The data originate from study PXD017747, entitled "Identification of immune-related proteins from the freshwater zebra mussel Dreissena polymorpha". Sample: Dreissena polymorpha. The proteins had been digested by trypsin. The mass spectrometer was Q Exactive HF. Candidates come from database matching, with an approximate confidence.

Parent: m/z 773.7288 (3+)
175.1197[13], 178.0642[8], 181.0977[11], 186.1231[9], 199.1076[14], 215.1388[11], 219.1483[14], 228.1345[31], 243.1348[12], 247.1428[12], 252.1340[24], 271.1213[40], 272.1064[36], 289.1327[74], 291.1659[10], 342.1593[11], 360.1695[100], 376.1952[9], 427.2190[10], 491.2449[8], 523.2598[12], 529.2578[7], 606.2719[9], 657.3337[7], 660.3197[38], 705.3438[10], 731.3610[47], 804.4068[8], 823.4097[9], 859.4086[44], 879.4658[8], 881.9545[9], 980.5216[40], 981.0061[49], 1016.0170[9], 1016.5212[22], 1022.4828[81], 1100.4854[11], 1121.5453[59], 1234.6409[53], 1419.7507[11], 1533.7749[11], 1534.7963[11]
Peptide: C[+57.0215]KAPTVENGKLVYQAHFNSR 99%
Modified residues: carbamidomethylation on C1
Molecular formula: C101H159N31O30S
Mass error: +2.4 ppm
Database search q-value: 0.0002
From protein: Sushi, von Willebrand factor type A, EGF and pentraxin domain-containing protein 1 (DPMN_153624, A0A9D4J685)
Protein positions: 501-520
Organism: Dreissena polymorpha
Neutral mass: 2318.165 Da
Stretches of unproven order: C1-K2, P4-V6, G9-K10, N18-S19
Labelled peaks:
175.1197 → y1
181.0977 → internal PT-H2O
186.1231 → internal GK
199.1076 → internal PT
271.1213 → b2-H2O
272.1064 → b2-NH3
289.1327 → b2
342.1593 → b3-H2O
360.1695 → b3
376.1952 → y3
427.2190 → internal PTVE
523.2598 → y4
657.3337 → b6
660.3197 → y5
731.3610 → y6
823.4097 → y14-NH3^2
859.4086 → y7
980.5216 → y17^2
1016.0170 → y18^2
1022.4828 → y8
1121.5453 → y9
1234.6409 → y10
1419.7507 → y12
1533.7749 → y13